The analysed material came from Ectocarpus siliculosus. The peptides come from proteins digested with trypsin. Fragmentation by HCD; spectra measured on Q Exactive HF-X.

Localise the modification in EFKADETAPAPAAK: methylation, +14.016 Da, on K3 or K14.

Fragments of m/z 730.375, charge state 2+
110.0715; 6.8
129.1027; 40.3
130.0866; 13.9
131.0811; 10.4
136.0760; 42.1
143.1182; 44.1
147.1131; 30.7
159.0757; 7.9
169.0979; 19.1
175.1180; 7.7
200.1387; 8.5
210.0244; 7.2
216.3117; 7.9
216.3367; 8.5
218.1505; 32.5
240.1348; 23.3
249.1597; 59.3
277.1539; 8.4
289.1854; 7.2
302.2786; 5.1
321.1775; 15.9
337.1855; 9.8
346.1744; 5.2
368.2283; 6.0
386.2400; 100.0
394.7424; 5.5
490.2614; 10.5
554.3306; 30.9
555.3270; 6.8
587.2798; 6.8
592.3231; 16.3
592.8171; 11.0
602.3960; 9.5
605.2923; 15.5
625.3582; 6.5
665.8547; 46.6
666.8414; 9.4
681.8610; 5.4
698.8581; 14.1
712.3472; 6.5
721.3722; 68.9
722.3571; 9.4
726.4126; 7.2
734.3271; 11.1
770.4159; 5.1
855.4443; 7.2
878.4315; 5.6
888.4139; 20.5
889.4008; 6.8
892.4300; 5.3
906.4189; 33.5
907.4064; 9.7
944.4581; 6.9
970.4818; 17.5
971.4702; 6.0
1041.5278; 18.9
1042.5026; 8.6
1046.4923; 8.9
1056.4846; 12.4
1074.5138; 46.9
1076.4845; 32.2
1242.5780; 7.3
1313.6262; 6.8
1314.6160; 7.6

Judged by y4 at 386.2400, b8 at 906.4189 and b10 at 1074.5138, the fit is to K3 and not to K14. EFK(+14.02)ADETAPAPAAK, with K3 as the site.

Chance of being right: 0.99
Identified fragments:
147.1131: y1
218.1505: y2
289.1854: y3
386.2400: y4
554.3306: y6
625.3582: y7
726.4126: y8
855.4443: y9
970.4818: y10
1041.5278: y11
592.3231: y12++
665.8547: y13++
490.2614: b4
605.2923: b5
734.3271: b6
906.4189: b8
1074.5138: b10
1242.5780: b12
1313.6262: b13
129.1027: y1-H2O
130.0866: y1-NH3
200.1387: y2-H2O
368.2283: y4-H2O
587.2798: b5-H2O
888.4139: b8-H2O
889.4008: b8-NH3
1056.4846: b10-H2O
721.3722: precursor-H2O++
169.0979: int(AP)
240.1348: int(APA)
337.1855: int(APAP)